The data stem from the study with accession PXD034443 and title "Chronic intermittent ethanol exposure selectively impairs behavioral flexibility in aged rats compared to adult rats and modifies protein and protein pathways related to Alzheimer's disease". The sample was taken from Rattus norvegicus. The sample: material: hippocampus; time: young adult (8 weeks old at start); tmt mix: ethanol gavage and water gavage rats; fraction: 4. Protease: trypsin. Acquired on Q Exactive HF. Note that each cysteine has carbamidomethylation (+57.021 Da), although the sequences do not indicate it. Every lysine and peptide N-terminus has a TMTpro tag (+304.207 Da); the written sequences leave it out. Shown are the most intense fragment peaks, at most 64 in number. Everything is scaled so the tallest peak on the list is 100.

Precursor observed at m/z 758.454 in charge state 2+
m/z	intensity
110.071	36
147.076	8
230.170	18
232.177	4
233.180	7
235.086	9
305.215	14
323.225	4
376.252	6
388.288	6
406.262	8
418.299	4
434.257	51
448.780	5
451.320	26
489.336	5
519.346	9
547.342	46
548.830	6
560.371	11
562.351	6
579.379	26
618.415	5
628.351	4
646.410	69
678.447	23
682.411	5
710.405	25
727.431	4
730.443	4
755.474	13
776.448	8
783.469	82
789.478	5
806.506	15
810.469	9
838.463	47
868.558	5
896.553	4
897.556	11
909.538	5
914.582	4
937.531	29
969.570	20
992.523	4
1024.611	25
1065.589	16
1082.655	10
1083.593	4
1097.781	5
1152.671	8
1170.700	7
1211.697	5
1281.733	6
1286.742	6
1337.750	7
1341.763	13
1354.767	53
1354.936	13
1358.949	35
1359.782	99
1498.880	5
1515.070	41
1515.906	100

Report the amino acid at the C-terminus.
Residue: lysine (K).

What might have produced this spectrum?
EIYQVQK (confidence 0.99)

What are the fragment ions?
[(305.215, "whole tag"), (406.262, "a1"), (434.257, "b1"), (451.320, "y1"), (519.346, "a2"), (547.342, "b2"), (562.351, "y2-NH3"), (579.379, "y2"), (678.447, "y3"), (682.411, "a3"), (710.405, "b3"), (789.478, "y4-NH3"), (806.506, "y4"), (810.469, "a4"), (838.463, "b4"), (909.538, "a5"), (937.531, "b5"), (969.570, "y5"), (1065.589, "b6"), (1082.655, "y6"), (1515.906, "precursor")]